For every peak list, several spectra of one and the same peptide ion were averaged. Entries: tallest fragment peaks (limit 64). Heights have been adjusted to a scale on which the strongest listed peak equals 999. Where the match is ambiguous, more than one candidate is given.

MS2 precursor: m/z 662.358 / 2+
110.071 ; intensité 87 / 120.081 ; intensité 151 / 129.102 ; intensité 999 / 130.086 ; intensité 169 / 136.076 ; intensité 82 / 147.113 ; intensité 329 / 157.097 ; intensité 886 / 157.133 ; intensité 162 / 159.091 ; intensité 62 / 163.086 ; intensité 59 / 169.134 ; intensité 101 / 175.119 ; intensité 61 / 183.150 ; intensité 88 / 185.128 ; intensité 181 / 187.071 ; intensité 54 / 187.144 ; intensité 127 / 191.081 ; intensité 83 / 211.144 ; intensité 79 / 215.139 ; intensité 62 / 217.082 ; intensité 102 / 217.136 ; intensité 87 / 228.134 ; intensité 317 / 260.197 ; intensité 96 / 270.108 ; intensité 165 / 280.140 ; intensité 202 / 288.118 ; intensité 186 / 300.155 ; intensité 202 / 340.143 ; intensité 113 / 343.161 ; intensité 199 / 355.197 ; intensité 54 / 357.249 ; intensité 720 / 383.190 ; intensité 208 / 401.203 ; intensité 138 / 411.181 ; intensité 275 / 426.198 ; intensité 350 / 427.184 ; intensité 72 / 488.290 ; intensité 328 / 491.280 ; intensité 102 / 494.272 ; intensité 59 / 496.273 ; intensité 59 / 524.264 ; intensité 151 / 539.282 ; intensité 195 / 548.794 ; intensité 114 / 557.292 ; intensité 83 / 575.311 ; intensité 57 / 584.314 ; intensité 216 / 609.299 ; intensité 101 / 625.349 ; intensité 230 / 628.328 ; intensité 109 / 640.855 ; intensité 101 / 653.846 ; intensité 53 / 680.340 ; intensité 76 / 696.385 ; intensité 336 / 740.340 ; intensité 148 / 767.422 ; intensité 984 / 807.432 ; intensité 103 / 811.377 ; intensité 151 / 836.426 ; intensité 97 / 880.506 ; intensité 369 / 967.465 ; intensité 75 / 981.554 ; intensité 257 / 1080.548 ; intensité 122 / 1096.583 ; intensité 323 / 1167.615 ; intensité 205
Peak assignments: 147.113 y1 +K, 260.197 y2 +L, 357.249 y3 +P, 488.290 y4 +M, 625.349 y5 +H, 696.385 y6 +A, 767.422 y7 +A, 880.506 y8 +I, 981.554 y9 +T, 491.280 y9++, 1096.583 y10 +D, 548.794 y10++, 1167.615 y11 +A, 584.314 y11++, 157.097 b1 +(+43.01)-L, 228.134 b2 +A, 343.161 b3 +D, 557.292 b5 +TI, 628.328 b6 +A, 836.426 b8 +AH, 967.465 b9 +M, 130.086 y1-NH3, 575.311 y11-H2O++, 426.198 b4-H2O, 539.282 b5-H2O, 129.102 a1, 653.846 parent-NH3++, 157.133 int(IA-CO), 183.150 int(PL-CO), 185.128 int(IA), 187.071 int(AD), 187.144 int(TI-CO), 211.144 int(PL), 215.139 int(TI), 217.082 int(DT), 270.108 int(ADT-H2O), 280.140 int(AAH), 288.118 int(ADT), 340.143 int(AHM), 401.203 int(ADTI), 411.181 int(AAHM), 110.071 immonium H
Hits:
1) (+43.01)-LADTIAAHMPLK (confidence 0.99)
Chemical formula: C58H98N16O17S | Theoretical neutral mass: 1322.7017 Da | Intensity explained: 82% | Protein match: Lon protease (lon, P0A9M0) | Residues: 165-176 | Species: Escherichia coli

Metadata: Organism of origin: Escherichia coli. Fragmentation method: HCD.